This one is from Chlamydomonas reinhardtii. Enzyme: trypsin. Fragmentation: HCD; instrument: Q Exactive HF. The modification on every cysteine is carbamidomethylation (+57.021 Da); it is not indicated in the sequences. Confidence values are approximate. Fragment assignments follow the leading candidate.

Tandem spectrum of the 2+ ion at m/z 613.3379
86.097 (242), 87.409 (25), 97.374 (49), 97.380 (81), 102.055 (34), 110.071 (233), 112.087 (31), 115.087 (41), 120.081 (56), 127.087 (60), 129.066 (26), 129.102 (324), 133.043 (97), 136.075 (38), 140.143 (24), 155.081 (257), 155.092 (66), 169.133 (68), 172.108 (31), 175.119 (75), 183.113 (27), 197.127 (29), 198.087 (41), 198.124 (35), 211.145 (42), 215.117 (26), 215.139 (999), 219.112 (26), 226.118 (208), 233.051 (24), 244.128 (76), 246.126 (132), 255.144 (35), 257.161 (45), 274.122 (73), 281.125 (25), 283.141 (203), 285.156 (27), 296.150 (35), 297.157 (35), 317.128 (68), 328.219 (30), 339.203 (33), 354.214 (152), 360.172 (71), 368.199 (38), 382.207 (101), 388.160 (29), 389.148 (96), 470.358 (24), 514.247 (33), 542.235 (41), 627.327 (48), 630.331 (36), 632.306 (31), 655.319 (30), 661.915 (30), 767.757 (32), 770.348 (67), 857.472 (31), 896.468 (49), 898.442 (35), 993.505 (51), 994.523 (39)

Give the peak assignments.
{"y2": 215.139, "y3": 328.219, "b2": 155.081, "b3": 226.118, "b4": 283.141, "b5": 382.207, "b6": 542.235, "b7": 655.319, "b8": 770.348, "b9": 898.442, "y2-H2O": 197.127, "b10-H2O": 993.505, "a2": 127.087, "a3": 198.124, "a4": 255.144, "a5": 354.214, "a7": 627.327, "int GA": 129.066, "int LP": 211.145, "int DK": 244.128, "int CI-CO": 246.126, "int CI": 274.122, "int GAGV": 285.156, "int GVC": 317.128, "int CID": 389.148, "immonium L/I": 86.097, "immonium C(cam)": 133.043}

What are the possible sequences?
PGAGVCIDKLPV - near certain, 99%